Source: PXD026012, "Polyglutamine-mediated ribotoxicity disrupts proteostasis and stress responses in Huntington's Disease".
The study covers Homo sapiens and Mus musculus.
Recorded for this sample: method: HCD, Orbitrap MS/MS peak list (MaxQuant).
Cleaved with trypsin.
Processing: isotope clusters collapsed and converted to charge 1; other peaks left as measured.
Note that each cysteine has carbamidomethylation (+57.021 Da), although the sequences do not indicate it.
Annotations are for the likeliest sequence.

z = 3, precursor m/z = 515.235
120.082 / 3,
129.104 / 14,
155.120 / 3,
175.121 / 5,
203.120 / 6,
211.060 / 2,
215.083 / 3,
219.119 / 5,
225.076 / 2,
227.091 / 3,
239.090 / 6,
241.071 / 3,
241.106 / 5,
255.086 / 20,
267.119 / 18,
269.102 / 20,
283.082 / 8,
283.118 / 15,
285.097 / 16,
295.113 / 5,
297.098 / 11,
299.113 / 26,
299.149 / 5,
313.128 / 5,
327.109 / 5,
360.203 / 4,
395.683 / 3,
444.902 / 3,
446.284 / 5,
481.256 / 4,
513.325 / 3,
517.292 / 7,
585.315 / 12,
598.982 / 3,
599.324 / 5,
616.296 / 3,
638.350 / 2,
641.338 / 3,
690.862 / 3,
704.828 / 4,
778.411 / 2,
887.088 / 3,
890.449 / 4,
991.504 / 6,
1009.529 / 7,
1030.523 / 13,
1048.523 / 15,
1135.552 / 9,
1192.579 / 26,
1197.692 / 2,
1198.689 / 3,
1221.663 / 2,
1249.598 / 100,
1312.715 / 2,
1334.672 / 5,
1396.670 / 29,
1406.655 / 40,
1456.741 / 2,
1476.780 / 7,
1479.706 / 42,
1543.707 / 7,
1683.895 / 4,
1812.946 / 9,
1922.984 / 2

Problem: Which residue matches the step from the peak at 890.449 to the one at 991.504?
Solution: Delta = 101.055; match: threonine (T) (residue mass 101.048).

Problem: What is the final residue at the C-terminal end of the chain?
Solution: R, that is, arginine.

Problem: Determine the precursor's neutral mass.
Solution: 1542.683 Da; that is (m/z − 1.00728) times 3.

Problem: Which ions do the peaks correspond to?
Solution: [(1249.598, "y13"), (1396.670, "y14"), (1192.579, "y12"), (267.119, "a2"), (1048.523, "y10"), (1135.552, "y11"), (1543.707, "p"), (991.504, "y9"), (175.121, "y1"), (295.113, "b2"), (890.449, "y8"), (616.296, "y13-H2O²⁺"), (120.082, "imm. F")]

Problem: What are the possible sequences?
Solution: M[+15.9949]FGGSGTSSRPSSNR
Chance of being right: 99%

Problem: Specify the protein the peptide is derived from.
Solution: Vimentin (Vim, P20152, Mus musculus), residues 14 to 28.

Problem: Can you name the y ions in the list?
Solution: y1, y8, y9, y10, y11, y12, y13 and y14.